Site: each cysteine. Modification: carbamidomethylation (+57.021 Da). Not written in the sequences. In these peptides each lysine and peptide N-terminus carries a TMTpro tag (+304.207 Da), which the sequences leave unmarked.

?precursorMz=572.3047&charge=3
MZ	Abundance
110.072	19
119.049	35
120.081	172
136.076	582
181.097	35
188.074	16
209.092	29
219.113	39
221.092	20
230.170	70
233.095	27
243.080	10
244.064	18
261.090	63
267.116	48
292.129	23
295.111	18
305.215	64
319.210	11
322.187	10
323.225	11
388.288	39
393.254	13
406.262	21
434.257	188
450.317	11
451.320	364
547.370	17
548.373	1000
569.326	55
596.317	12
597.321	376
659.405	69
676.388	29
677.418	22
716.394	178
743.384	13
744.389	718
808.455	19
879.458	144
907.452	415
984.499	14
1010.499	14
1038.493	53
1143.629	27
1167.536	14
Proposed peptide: EYFYMEPK
Confidence: 99%
Precursor error: -0.6 ppm
Share of listed intensity explained: 90%
Bond coverage: 7 of 7
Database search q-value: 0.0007
Protein: NAD(P) transhydrogenase, mitochondrial (LOC103052898, A0A9F2NHG5)
Position in protein: 400-407
Organism: Python bivittatus
What each peak is: 451.320 [y(1)] | 548.373 [y(2)] | 677.418 [y(3)] | 808.455 [y(4)] | 434.257 [b(1)] | 597.321 [b(2)] | 744.389 [b(3)] | 907.452 [b(4)] | 1038.493 [b(5)] | 1167.536 [b(6)] | 659.405 [y(3)-H2O] | 406.262 [a(1)] | 569.326 [a(2)] | 716.394 [a(3)] | 879.458 [a(4)] | 1010.499 [a(5)] | 233.095 [int ME-CO] | 243.080 [int ME-H2O] | 261.090 [int ME] | 267.116 [int YM-CO] | 295.111 [int YM] | 120.081 [imm F] | 136.076 [imm Y] | 305.215 [whole tag]

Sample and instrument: Sample origin: Python bivittatus. Sample details: material: heart ventricle tissue; mixed: pooled feeding timepoints (TMT multiplex). Protein digestion was performed with trypsin. Spectra were acquired on Q Exactive HF-X. Note that fragments of known charge are reported as if singly charged.